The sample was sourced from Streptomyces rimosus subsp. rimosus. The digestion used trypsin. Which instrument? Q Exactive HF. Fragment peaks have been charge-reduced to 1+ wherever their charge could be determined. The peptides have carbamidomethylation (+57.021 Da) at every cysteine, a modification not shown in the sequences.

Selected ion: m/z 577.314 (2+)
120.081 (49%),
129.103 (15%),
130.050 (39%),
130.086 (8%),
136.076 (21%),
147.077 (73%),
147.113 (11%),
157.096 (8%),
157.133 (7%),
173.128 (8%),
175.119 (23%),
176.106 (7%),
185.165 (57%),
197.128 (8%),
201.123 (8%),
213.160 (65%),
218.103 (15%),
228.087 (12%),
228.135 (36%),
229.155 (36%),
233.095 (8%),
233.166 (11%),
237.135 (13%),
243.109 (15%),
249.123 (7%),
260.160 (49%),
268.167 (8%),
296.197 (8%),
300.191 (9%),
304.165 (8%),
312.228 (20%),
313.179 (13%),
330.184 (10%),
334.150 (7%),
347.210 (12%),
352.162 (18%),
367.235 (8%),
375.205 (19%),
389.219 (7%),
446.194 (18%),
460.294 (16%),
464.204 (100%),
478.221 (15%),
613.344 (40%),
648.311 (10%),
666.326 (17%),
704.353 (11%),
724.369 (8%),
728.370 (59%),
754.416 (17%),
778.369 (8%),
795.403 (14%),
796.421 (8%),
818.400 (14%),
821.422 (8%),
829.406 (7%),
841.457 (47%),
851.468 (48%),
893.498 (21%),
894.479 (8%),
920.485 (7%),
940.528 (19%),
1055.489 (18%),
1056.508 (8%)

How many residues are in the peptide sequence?
It has 11 residues.

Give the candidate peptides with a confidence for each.
NQVDAPVAVIQ [very strong, 99%]

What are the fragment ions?
- 130.050: y1-NH3
- 147.077: y1
- 243.109: b2
- 260.160: y2
- 724.369: b7
- 778.369: b8-NH3
- 795.403: b8
- 893.498: y9-H2O
- 894.479: b9

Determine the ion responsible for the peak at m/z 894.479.
m/z 894.479 is assigned as b9, that is, the first 9 residues (NQVDAPVAV), charge 1+.

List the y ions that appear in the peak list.
y1 and y2.

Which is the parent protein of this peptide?
Rv2525c-like glycoside hydrolase-like domain-containing protein (SRIMR7_18870, A0ABY3Z380), residues 273 to 283.

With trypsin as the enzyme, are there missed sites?
No.